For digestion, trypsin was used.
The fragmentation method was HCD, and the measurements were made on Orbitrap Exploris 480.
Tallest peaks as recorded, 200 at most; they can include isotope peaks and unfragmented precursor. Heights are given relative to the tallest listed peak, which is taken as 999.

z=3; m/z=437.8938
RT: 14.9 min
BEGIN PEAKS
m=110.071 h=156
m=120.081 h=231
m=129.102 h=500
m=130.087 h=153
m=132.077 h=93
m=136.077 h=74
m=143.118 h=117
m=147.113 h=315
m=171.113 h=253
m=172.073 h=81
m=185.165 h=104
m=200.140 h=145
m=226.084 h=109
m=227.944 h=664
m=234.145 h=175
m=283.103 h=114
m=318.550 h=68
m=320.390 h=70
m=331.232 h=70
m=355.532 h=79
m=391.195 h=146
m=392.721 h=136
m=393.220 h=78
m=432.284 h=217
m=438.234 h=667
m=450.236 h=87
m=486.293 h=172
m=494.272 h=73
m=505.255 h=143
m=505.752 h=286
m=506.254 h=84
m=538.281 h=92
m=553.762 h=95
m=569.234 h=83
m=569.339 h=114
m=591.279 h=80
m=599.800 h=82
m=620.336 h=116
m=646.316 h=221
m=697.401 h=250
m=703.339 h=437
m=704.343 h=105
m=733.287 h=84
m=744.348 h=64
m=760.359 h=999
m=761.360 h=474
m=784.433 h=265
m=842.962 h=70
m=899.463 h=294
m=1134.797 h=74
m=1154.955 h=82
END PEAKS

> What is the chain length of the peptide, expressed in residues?
It contains 13 residues.

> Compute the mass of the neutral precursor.
1310.660 Da, found by subtracting 1.00728 from the m/z and multiplying the difference by 3.

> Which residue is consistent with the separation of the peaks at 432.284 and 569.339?
The spacing comes out at 137.055. That corresponds to histidine (H), residue mass 137.059.

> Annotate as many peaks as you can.
147.113 y1+ +K, 331.232 y3+ +AL, 432.284 y4+ +T, 569.339 y5+ +H, 697.401 y7+ +GA, 784.433 y8+ +S, 392.721 y8++, 899.463 y9+ +D, 450.236 y9++, 599.800 y12++ +GNQ, 171.113 b2+ +LG, 129.102 y1-H2O+, 130.087 y1-NH3+, 505.255 y10-H2O++, 505.752 y10-NH3++, 591.279 y12-NH3++, 143.118 a2+, 110.071 H immonium, 393.220 y8++ M+1, 506.254 y10-NH3++ M+1

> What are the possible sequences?
LGNQDSGAHTALK (secure)

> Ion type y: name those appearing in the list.
y1, y3, y4, y5, y7, y8, y9 and y12.

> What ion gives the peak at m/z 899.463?
m/z 899.463 is y9+: the last 9 residues (DSGAHTALK), charge 1+.

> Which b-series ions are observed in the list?
b2.

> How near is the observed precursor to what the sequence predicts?
By calculation the m/z is 437.8932, which means an error of +1.3 ppm.